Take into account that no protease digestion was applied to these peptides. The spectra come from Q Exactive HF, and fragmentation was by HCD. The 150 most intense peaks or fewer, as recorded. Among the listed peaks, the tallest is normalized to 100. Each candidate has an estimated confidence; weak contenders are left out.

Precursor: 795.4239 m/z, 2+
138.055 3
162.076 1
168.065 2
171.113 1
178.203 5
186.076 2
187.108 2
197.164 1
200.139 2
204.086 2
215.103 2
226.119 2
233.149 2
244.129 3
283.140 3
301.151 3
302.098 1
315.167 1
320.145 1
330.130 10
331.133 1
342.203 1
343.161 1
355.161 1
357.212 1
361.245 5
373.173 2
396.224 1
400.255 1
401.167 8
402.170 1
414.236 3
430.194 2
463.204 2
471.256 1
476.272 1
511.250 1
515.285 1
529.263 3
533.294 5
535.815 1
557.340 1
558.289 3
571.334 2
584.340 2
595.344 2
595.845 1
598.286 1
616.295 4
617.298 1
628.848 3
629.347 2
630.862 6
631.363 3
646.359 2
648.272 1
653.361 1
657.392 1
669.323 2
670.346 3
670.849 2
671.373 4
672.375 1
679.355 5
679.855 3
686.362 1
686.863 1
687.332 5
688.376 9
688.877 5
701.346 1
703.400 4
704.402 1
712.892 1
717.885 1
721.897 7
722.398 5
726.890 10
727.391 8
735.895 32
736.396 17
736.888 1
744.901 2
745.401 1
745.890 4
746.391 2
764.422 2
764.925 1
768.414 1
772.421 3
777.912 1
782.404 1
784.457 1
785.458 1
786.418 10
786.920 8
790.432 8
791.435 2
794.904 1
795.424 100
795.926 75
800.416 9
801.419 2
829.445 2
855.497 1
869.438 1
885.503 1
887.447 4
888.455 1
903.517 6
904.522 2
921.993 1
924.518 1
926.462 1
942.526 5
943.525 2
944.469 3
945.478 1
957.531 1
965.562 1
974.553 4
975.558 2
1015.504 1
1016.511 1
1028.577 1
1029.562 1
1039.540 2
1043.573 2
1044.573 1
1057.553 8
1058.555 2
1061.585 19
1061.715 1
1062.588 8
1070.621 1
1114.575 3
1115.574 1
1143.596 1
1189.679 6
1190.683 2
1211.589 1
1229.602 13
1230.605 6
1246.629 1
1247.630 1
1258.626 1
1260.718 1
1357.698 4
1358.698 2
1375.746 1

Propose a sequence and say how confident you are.
VDDAKSALSGLGDKLT
Confidence in the match: 99%

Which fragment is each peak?
795.424 = p²⁺, 795.926 = p²⁺ 13C, 735.895 = b15²⁺, 1061.585 = y11, 736.396 = b15²⁺ 13C, 1229.602 = b13, 726.890 = b15-H2O²⁺, 786.418 = p-H2O²⁺, 330.130 = b3, 800.416 = b8, 688.376 = y14²⁺, 786.920 = p-H2O²⁺ 13C, 790.432 = y8, 727.391 = b15-H2O²⁺ 13C, 1057.553 = b11, 401.167 = b4, 1062.588 = y11 13C, 1230.605 = b13 13C, 1189.679 = y12, 630.862 = y13²⁺, 903.517 = y9, 688.877 = y14²⁺ 13C, 687.332 = b7, 533.294 = y5, 361.245 = y3, 679.355 = b14²⁺, 616.295 = b6, 974.553 = y10, 1357.698 = b14, 745.890 = y15²⁺, 703.400 = y7, 887.447 = b9, 529.263 = b5, 631.363 = y13²⁺ 13C, 414.236 = int LGDK, 244.129 = int DK, 670.346 = b14-H2O²⁺, 944.469 = b10, 679.855 = b14²⁺ 13C, 301.151 = int GDK, 1114.575 = b12, 772.421 = y8-H2O, 1058.555 = b11 13C, 1190.683 = y12 13C, 746.391 = y15²⁺ 13C, 215.103 = b2, 373.173 = a4, 801.419 = b8 13C, 975.558 = y10 13C, 670.849 = b14-H2O²⁺ 13C, 595.344 = y12²⁺, 233.149 = y2, 791.435 = y8 13C, 1039.540 = b11-H2O, 669.323 = b7-H2O, 1358.698 = b14 13C, 187.108 = a2, 200.139 = int AK, 430.194 = int DDAK, 1043.573 = y11-H2O, 904.522 = y9 13C, 302.098 = int DDA, 1375.746 = y14, 515.285 = y5-H2O, 1115.574 = b12 13C, 595.845 = y12²⁺ 13C, 1260.718 = y13, 736.888 = y15-H2O²⁺, 869.438 = b9-H2O, 476.272 = y4, 1029.562 = a11, 315.167 = int DAK, 704.402 = y7 13C, 957.531 = y10-NH3, 598.286 = b6-H2O, 1211.589 = b13-H2O, 402.170 = b4 13C, 926.462 = b10-H2O, 888.455 = b9 13C, 617.298 = b6 13C, 1044.573 = y11-H2O 13C, 885.503 = y9-H2O, 511.250 = b5-H2O, 400.255 = int KSAL, 782.404 = b8-H2O, 331.133 = b3 13C, 343.161 = int GLGD, 357.212 = int DKL, 945.478 = b10 13C, 171.113 = int GL

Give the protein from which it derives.
Uncharacterized protein (LOC112272658, A0A2K1IX92), residues 217 to 232.

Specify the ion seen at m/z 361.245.
The annotation at m/z 361.245 is y3, which stands for the last 3 residues (KLT), charge 1+.